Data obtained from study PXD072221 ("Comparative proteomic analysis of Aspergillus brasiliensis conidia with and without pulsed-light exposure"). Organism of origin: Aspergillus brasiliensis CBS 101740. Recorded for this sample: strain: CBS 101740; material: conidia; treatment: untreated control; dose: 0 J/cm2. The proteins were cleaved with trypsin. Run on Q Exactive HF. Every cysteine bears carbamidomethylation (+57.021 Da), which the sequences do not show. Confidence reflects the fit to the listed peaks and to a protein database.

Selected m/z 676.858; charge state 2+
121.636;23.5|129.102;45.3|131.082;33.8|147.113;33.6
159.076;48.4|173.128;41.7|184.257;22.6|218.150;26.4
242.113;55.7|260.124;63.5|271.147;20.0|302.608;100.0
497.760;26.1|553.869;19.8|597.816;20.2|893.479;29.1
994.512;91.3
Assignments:
y1	147.113
y2	218.150
y8	893.479
y9	994.512
y9^2+	497.760
y11^2+	597.816
b2	159.076
b3	260.124
y1-18	129.102
b3-18	242.113
a2	131.082
Possible peptides:
1) SATVTFEKEAAAK | almost certain, 99%
Explained intensity: 68%
Cleavages seen: 6 of 12
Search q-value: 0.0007